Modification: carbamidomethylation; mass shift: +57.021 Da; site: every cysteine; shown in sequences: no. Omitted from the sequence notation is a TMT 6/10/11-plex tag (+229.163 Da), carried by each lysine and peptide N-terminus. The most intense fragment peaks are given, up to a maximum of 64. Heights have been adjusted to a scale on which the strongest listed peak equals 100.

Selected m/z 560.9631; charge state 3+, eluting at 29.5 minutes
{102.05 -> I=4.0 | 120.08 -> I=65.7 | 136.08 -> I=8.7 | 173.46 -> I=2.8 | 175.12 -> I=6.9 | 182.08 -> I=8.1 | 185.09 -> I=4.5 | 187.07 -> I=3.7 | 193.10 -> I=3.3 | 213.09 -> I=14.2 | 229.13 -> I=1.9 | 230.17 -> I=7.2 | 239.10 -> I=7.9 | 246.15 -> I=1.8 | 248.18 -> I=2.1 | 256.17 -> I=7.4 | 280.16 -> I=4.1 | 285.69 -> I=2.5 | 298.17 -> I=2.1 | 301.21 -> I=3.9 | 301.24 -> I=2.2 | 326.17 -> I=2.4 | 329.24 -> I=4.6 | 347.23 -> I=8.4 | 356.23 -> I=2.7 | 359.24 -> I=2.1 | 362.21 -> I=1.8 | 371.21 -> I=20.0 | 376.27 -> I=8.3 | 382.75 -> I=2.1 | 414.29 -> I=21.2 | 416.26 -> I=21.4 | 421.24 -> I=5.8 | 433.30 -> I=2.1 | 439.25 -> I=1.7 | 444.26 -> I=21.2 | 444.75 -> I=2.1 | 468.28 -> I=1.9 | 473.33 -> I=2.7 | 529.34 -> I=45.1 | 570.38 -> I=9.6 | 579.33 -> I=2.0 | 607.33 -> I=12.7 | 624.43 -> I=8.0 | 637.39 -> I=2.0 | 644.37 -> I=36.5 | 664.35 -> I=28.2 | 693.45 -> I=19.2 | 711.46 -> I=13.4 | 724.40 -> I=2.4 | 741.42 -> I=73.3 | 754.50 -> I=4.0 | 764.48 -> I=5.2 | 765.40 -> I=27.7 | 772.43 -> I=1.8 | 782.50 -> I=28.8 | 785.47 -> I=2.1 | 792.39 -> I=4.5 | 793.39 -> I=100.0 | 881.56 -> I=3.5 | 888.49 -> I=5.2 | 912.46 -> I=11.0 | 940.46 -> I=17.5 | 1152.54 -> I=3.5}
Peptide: VDYGEFPDLGLAR [99%]
Elemental formula: C74[13C]4H118N17[15N]O23 | Intensity explained: 73% | Bond coverage: 12 of 12 | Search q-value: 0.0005 | From protein: Dynamin-like GTPase MGM1, mitochondrial (MGM1, G0SGC7) | Location: 302-314 | Precursor neutral mass: 1679.867 Da | Stretches of unproven order: none
Interpreted peaks: 793.39 is b5, 741.42 is y7, 120.08 is imm F, 529.34 is y5, 644.37 is y6, 664.35 is b4, 765.40 is a5, 416.26 is y4, 444.26 is b2, 371.21 is y7^2+, 940.46 is b6, 213.09 is internal PD, 607.33 is b3, 912.46 is a6, 136.08 is imm Y, 230.17 is tag ion, 175.12 is y1, 888.49 is y8, 329.24 is b1, 185.09 is internal PD-CO, 102.05 is imm E, 187.07 is internal GE, 1152.54 is b8, 326.17 is internal PDL, 724.40 is y7-NH3, 301.24 is a1, 359.24 is y3, 444.75 is y8^2+, 579.33 is a3, 229.13 is y2-NH3, 362.21 is y7-H2O^2+, 246.15 is y2

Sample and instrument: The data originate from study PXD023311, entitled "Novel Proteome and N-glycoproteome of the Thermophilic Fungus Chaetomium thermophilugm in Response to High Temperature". The sample was obtained from Thermochaetoides thermophila. Sample details: strain: CGMCC 3.17990; material: mycelium; medium: CCM medium; time: 3 days growth; temperature: 30, 50 and 55 °C mixed in one TMT set; fraction: 16. enzyme=trypsin. Run on Q Exactive Plus, fragmented with HCD.